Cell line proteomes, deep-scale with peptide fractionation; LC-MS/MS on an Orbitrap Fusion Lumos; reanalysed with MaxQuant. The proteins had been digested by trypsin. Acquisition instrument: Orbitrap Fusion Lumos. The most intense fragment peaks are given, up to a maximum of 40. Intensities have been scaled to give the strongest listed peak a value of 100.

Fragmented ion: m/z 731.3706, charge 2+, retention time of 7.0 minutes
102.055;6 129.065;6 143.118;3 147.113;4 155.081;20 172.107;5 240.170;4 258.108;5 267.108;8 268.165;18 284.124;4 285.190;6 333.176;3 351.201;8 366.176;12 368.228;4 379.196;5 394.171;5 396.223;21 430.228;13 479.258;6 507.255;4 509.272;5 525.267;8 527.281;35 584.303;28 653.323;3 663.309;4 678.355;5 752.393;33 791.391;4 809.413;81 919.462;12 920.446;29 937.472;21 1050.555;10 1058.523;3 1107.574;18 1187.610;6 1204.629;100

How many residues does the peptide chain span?
Length: 16 residues.

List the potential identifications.
AGEPGLQGPAGPPGEK, very high

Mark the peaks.
102.055	immonium E
129.065	b2
147.113	y1
155.081	int. PG
258.108	b3
268.165	int. PGL
284.124	int. GEP
333.176	y3
394.171	b5-H2O
396.223	int. PGLQ
430.228	y4
507.255	b6-H2O
509.272	y5-H2O
525.267	b6
527.281	y5
584.303	y6
653.323	b7
752.393	y8
809.413	y9
919.462	y10-H2O
920.446	y10-NH3
937.472	y10
1050.555	y11
1107.574	y12
1187.610	y13-NH3
1204.629	y13

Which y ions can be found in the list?
y1, y3, y4, y5, y6, y8, y9, y10, y11, y12 and y13.

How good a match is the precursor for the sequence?
Against the calculated m/z of 731.3703, the error is +0.5 ppm.

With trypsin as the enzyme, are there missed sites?
Missed cleavages: none.

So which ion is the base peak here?
Peak m/z 1204.629 -> y13: the last 13 residues (PGLQGPAGPPGEK), charge 1+.